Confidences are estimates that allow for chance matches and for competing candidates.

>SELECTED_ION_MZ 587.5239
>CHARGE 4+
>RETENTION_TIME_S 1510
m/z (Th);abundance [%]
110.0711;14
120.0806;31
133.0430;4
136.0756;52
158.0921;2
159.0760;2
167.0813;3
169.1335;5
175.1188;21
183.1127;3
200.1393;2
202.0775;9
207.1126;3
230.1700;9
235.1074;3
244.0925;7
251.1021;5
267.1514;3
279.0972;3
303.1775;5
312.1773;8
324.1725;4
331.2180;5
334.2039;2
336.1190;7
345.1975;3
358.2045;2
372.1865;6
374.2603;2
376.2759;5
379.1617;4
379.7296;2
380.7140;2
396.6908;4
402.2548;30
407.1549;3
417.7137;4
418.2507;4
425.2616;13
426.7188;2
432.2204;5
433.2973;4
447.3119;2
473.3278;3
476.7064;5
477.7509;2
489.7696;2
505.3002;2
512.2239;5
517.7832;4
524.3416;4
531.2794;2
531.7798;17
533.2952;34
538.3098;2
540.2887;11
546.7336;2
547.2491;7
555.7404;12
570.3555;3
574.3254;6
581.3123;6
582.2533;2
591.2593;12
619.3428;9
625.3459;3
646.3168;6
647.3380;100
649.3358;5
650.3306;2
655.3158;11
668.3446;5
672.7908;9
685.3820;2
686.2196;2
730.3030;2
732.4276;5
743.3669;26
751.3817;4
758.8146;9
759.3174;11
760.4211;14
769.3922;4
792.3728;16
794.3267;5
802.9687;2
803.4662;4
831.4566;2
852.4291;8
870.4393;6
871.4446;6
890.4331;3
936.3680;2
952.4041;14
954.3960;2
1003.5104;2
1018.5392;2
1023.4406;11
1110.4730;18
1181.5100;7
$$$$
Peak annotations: {"imm(H)": 110.0711, "imm(C(cam))": 133.0430, "imm(Y)": 136.0756, "y1-NH3": 158.0921, "internal AS": 159.0760, "y1": 175.1188, "internal YA-CO": 207.1126, "intact tag": 230.1700, "internal YA": 235.1074, "internal AGD": 244.0925, "internal DY-CO": 251.1021, "internal DY": 279.0972, "y2": 312.1773, "b1": 331.2180, "internal GDY": 336.1190, "a2": 374.2603, "y6++": 396.6908, "b2": 402.2548, "internal AGDY": 407.1549, "y3": 425.2616, "y7++": 476.7064, "a3": 505.3002, "y8++": 512.2239, "b3": 533.2952, "y4": 540.2887, "y9-H2O++": 546.7336, "y9++": 555.7404, "y10-H2O++": 582.2533, "y10++": 591.2593, "a4": 619.3428, "b4": 647.3380, "y5": 655.3158, "y11++": 672.7908, "y12++": 730.3030, "a5": 732.4276, "y13++": 758.8146, "y13++ isotope": 759.3174, "b5": 760.4211, "y6": 792.3728, "y14++": 794.3267, "a6": 803.4662, "b6": 831.4566, "y7": 952.4041, "b8": 1003.5104, "y8": 1023.4406, "y9": 1110.4730, "y10": 1181.5100}
Possible identities:
* [TMT6plex]-TAMNLAGDYASAC[Carbamidomethyl]HDDIHR (prob. 99%)
Backbone bonds with an ion: 18 of 18; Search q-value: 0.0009; Measured neutral mass: 2346.066 Da; Peptide ends: one end was not made by the enzyme

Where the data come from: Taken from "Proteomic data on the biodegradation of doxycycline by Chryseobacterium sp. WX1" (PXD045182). The sample was sourced from Chryseobacterium sp. P567. Sample conditions: strain: WX1; material: cells; time: 24 h; medium: doxycycline degradation medium. Protease used: trypsin. Instrument: Orbitrap Exploris 480; fragmentation: HCD.